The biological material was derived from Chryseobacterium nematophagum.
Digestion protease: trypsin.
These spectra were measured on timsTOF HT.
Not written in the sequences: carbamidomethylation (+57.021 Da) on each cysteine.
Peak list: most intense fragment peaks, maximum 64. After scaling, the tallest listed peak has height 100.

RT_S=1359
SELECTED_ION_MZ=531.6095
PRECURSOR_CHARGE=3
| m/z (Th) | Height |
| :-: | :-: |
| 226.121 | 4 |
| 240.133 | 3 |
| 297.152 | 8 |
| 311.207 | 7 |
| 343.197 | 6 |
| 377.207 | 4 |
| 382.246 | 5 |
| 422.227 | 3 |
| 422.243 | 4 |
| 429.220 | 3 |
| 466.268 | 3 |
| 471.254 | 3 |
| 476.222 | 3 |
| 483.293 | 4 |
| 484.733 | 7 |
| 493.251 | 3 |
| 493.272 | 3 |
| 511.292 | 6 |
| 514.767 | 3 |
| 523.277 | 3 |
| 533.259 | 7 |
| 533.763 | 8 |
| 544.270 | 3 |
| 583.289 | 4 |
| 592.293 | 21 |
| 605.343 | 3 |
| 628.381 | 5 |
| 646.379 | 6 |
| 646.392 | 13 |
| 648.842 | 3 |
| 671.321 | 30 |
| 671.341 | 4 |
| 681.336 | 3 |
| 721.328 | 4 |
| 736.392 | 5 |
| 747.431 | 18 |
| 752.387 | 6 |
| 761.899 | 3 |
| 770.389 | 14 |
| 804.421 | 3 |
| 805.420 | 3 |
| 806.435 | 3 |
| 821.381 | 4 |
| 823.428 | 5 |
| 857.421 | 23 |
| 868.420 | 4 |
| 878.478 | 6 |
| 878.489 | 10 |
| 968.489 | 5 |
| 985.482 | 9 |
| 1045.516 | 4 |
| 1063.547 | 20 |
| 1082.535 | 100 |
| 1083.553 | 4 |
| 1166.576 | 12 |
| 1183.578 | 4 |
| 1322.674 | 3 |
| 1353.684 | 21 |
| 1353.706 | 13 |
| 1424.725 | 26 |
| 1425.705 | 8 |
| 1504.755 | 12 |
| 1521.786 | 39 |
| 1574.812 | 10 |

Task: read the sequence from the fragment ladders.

The 3+ precursor ion, m/z 531.6095, has neutral mass 1591.807 Da.

For the y series, read from the C-terminus and start from water plus a proton (19.018):
y(n) 671.321: +652.303 = an open gap
y(n) 770.389: +99.068 = V
y(n) 857.421: +87.032 = S
y(n) 985.482: +128.061 = Q
y(n) 1082.535: +97.053 = P
y(n) 1183.578: +101.043 = T
y(n) 1353.684: +170.106 = a gap consistent with A + V, or G + L/I
y(n) 1424.725: +71.041 = A
y(n) 1521.786: +97.061 = P
From: last y ion; to: whole peptide (MH+); difference: 71.03 = A

From a start of one proton (1.007), the b ions read from the N-terminal end:
b(n) 240.133: +239.126 = an open gap
b(n) 297.152: +57.019 = G
b(n) 511.292: +214.140 = a gap consistent with L/I + T
b(n) 736.392: +225.100 = a gap consistent with P + Q
b(n) 823.428: +87.036 = S

From b 297.152, y 1183.578 and the neutral mass: 113.09 = L/I

Putting the steps together: APAGLTPQSV{652.303}. This is not a full sequence. L is written for L/I.

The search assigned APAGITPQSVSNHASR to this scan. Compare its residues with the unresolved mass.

SNHASR weighs 652.304, for the gap of 652.303.
Total: 1591.807 Da calculated, 1591.807 Da from the precursor.

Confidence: near certain
Ions assigned: 240.133: b3 | 297.152: b4 | 343.197: int. AGIT | 429.220: y8^2 | 483.293: a6 | 484.733: y9-NH3^2 | 493.251: y9^2 | 493.272: b6-H2O | 511.292: b6 | 533.259: y10-NH3^2 | 533.763: y10-NH3^2 isotope | 583.289: y11-H2O^2 | 592.293: y11^2 | 648.842: y12^2 | 671.321: y6 | 736.392: b8 | 752.387: y7-H2O | 770.389: y7 | 805.420: b9-H2O | 823.428: b9 | 857.421: y8 | 985.482: y9 | 1082.535: y10 | 1183.578: y11 | 1353.684: y13 | 1424.725: y14 | 1504.755: y15-NH3 | 1521.786: y15